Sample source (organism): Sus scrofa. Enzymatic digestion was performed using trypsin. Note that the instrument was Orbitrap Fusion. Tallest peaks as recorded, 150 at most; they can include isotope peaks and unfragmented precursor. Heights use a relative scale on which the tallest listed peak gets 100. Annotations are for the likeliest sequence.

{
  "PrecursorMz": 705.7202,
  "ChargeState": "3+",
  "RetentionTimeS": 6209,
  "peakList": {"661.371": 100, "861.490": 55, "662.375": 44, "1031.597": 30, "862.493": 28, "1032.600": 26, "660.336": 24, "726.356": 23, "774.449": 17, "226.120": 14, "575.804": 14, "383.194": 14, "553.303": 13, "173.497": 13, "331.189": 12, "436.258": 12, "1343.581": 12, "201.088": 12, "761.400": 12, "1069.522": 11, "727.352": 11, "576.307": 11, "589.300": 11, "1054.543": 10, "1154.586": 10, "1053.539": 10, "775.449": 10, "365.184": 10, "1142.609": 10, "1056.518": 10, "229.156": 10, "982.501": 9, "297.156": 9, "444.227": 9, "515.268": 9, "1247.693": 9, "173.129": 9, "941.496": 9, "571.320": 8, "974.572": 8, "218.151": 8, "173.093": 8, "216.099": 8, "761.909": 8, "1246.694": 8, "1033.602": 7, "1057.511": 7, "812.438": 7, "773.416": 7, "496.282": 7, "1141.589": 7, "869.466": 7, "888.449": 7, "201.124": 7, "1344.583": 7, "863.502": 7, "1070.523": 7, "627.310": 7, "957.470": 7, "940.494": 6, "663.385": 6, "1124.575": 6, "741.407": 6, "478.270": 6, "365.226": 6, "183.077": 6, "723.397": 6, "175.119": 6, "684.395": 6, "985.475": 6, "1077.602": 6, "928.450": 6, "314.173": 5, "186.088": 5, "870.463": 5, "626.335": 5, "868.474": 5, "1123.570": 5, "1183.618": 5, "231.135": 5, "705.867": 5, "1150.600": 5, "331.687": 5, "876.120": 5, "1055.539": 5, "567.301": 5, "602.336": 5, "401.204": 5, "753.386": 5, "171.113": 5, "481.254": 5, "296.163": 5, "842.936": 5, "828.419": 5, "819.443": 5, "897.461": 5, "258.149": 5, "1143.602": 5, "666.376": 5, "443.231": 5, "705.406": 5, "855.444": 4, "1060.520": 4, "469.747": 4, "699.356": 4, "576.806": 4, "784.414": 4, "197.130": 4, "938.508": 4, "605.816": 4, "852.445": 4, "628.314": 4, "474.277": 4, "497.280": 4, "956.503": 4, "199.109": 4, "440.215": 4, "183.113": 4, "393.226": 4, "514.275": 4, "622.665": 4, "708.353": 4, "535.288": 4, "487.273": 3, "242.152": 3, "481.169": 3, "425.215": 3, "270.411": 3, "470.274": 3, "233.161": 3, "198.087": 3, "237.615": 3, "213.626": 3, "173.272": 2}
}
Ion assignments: 218.151 y2, 365.226 y3, 183.113 y3 2+, 436.258 y4, 661.371 y6, 331.189 y6 2+, 774.449 y7, 861.490 y8, 974.572 y9, 1031.597 y10, 1246.694 y12, 201.088 b2, 314.173 b3, 401.204 b4, 684.395 b7, 741.407 b8, 869.466 b9, 956.503 b10, 1141.589 b12, 201.124 y2-NH3, 1142.609 y11-NH3, 571.320 y11-H2O 2+, 183.077 b2-H2O, 296.163 b3-H2O, 383.194 b4-H2O, 496.282 b5-H2O, 553.303 b6-H2O, 666.376 b7-H2O, 723.397 b8-H2O, 852.445 b9-NH3, 938.508 b10-H2O, 1123.570 b12-H2O, 1124.575 b12-NH3, 173.093 a2, 171.113 int. LG, 186.088 int. GQ, 198.087 int. QS-H2O, 216.099 int. QS, 226.120 int. PQ, 297.156 int. PQA, 444.227 int. PQAF, 331.687 y6 2+ isotope, 662.375 y6 isotope, 775.449 y7 isotope, 862.493 y8 isotope, 863.502 y8 2nd isotope, 870.463 b9 isotope, 1032.600 y10 isotope, 1033.602 y10 2nd isotope, 1247.693 y12 isotope
Matches: {"EALSLGLGQSQGLSLPQAFAK": "99%"}
Theoretical neutral mass: 2114.1372 Da; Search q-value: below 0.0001; Protein match: 26S proteasome non-ATPase regulatory subunit 9 (PSMD9, A0A8D0VEC5); Location: 118-138; Observed mass: 2114.139 Da; Residues the ladder does not order: E1-A2, L5-L7, P16-Q17, A20-K21